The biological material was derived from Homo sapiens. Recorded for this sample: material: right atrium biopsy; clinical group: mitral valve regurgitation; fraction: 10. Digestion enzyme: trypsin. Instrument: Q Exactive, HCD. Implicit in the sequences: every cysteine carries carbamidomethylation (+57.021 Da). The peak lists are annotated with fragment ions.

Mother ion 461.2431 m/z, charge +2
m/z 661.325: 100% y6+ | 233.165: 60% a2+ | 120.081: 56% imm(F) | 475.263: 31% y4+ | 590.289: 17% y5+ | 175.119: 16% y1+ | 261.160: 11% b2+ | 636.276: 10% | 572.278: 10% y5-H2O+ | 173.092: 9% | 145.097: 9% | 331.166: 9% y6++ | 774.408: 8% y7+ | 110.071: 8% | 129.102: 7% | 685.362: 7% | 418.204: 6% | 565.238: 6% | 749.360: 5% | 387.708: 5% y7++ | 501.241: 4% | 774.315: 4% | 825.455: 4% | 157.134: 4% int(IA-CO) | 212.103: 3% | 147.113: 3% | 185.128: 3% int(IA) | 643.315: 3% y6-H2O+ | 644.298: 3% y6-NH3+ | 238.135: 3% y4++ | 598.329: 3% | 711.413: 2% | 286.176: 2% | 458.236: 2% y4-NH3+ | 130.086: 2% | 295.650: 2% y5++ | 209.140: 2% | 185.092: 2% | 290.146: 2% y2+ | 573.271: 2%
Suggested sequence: FIADGKDR
Probability correct: 99%
PTMs: none; Monoisotopic mass: 920.4716 Da; Bonds covered: 6 of 7; Source protein: Titin (TTN, Q8WZ42); Neutral mass: 920.472 Da; Stretches of unproven order: G5-K6